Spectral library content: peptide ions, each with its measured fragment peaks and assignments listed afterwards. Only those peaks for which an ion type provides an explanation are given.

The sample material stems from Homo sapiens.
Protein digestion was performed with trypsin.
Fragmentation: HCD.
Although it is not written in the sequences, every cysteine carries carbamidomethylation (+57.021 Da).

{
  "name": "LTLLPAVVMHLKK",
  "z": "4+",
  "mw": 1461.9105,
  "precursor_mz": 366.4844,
  "Mz": [110.071,129.102,130.086,141.102,143.117,147.112,169.097,171.112,171.148,187.143,197.128,199.144,215.138,242.186,251.149,268.165,269.105,275.207,310.211,328.222,328.698,341.541,368.174,378.232,382.189,388.290,413.312,427.766,441.305,463.285,481.257,511.811,525.348,656.388,755.456,854.526,925.560],
  "rel_int": [0.339,0.397,0.207,0.309,0.414,0.272,0.355,0.218,0.336,0.622,0.488,0.143,0.466,0.111,0.216,0.171,0.217,0.208,1.000,0.320,0.157,0.223,0.207,0.308,0.179,0.178,0.148,0.256,0.299,0.178,0.150,0.286,0.392,0.540,0.431,0.176,0.153],
  "label": ["imm(H)","y1-H2O","y1-NH3","int. PA-CO","int. AV-CO","y1","int. PA","int. AV","int. VV-CO","a2","b2-H2O","int. VV","b2","int. LK","int. HL","int. PAV","int. MH","y2","b3-H2O","b3","y5²⁺","y9³⁺","int. VMH","y6²⁺","int. MHL","y3","a4","y7²⁺","b4","y8²⁺","int. VMHL","y9²⁺","y4","y5","y6","y7","y8"]
}
Match confidence: 99%